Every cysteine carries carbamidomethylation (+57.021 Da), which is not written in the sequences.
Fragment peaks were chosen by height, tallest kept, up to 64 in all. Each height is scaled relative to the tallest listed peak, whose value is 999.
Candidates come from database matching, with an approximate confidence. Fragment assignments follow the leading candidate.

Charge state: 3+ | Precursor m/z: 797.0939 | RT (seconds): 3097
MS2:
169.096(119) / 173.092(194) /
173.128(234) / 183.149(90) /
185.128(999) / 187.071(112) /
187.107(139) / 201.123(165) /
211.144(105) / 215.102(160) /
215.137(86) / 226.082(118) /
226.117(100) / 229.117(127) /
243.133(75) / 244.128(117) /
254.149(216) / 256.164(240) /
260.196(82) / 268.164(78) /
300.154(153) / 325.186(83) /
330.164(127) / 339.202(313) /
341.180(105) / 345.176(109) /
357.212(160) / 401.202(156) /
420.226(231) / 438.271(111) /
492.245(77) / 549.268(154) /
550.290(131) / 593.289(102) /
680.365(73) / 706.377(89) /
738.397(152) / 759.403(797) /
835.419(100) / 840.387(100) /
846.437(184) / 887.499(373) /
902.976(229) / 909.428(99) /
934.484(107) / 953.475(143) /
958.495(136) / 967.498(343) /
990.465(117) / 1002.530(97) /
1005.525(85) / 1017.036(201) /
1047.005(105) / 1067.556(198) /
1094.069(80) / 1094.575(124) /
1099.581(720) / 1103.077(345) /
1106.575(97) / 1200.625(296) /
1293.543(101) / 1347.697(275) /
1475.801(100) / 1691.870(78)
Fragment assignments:
260.196 → y2 +LK
420.226 → y3 +C
549.268 → y4 +E
759.403 → y6 +PL
887.499 → y7 +K
1002.530 → y8 +D
1099.581 → y9 +P
550.290 → y9²⁺
1200.625 → y10 +T
1347.697 → y11 +F
1475.801 → y12 +K
738.397 → y12²⁺
1691.870 → y14 +TD
846.437 → y14²⁺
902.976 → y15²⁺ +L
967.498 → y16²⁺ +E
1017.036 → y17²⁺ +V
1067.556 → y18²⁺ +T
1103.077 → y19²⁺ +A
185.128 → b2 +AI
256.164 → b3 +A
357.212 → b4 +T
958.495 → y16-H2O²⁺
1094.069 → y19-H2O²⁺
339.202 → b4-H2O
438.271 → b5-H2O
173.092 → int. AT
173.128 → int. TV-CO
183.149 → int. PL-CO
201.123 → int. TV
211.144 → int. PL
215.137 → int. LT
229.117 → int. VE
243.133 → int. EL
244.128 → int. DK
330.164 → int. TVE
341.180 → int. PDK
345.176 → int. TDK
401.202 → int. ATVE
492.245 → int. TDKF
1094.575 → y19-H2O²⁺+i
Candidates:
#1 AIATVELTDKFTPDKPLECLK	confident
Molecular formula: C107H177N25O34S
Calculated mass: 2388.2610 Da
Share of listed intensity explained: 77%
Cleavages seen: 16 of 20
Protein's organism: Phaeodactylum tricornutum

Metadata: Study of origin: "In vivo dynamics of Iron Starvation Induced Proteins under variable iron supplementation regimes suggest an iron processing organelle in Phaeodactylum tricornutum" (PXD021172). Species of origin: Phaeodactylum tricornutum. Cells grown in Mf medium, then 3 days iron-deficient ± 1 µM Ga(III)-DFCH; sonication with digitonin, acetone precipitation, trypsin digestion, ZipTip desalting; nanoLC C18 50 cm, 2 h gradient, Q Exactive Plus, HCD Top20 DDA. Proteolysis: trypsin. Run on Q Exactive Plus.